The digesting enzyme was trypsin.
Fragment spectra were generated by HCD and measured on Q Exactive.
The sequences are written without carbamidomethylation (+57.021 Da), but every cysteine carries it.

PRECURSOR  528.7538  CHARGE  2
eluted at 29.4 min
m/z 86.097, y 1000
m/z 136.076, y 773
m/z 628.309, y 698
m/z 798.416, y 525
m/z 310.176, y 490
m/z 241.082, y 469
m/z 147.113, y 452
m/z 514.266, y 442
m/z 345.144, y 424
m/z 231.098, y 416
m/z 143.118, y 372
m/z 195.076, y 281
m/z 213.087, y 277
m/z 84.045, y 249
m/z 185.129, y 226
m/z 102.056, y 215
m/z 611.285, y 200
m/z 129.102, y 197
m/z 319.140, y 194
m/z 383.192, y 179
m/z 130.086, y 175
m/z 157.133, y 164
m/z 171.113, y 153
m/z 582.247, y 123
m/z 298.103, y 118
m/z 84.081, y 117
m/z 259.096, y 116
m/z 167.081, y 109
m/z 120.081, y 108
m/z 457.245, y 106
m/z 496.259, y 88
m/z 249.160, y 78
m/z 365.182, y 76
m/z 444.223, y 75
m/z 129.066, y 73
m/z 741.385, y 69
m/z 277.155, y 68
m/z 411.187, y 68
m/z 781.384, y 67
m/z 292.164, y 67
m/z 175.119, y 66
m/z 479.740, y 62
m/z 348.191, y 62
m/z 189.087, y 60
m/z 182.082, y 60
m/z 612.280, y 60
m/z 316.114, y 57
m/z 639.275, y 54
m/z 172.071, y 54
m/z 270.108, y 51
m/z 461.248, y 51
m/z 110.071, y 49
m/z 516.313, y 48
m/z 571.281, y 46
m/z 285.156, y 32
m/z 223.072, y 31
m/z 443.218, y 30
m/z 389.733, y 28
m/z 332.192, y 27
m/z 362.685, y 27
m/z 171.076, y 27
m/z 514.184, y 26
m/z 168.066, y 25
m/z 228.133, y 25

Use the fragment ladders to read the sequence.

Precursor record: m/z 528.7538 | charge 2+ | neutral mass 1055.493 Da.

In the y series, reading runs from the C-terminus and begins at water plus a proton (19.018):
y1 147.113: +128.095 = K
y2 310.176: +163.063 = Y
y3 457.245: +147.069 = F
y4 514.266: +57.021 = G
y5 628.309: +114.043 = N
y6 741.385: +113.076 = L/I
y7 798.416: +57.031 = G
The gap from the last y ion to the whole peptide (MH+) is 258.08, which corresponds to perhaps E + E

The b ions, taken from the N-terminus, build up from a proton (1.007):
b2 259.096: +258.089 = perhaps E + E
b3 316.114: +57.018 = G

That gives (258.089 Da)GLNGFYK; these steps do not settle the rest. Leu and Ile weigh the same, so both are written L.

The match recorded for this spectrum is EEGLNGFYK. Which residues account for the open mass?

- EE: calculated 258.085, observed 258.089
The peptide's calculated mass is 1055.492 Da.

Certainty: very high
Peak annotations:
84.05  imm(E-H2O)
84.08  imm(K-NH3)
86.10  imm(L/I)
102.06  a1
120.08  imm(F)
129.10  y1-H2O
130.09  y1-NH3
136.08  imm(Y)
143.12  internal-GL-CO
147.11  y1
171.11  internal-GL
172.07  internal-NG
228.13  internal-LN
231.10  a2
241.08  b2-H2O
259.10  b2
285.16  internal-GLN
292.16  y2-H2O
298.10  b3-H2O
310.18  y2
316.11  b3
319.14  internal-NGF
362.69  y6-NH3++
411.19  b4-H2O
457.25  y3
496.26  y4-H2O
514.27  y4
582.25  b6-H2O
611.29  y5-NH3
628.31  y5
741.39  y6
781.38  y7-NH3
798.42  y7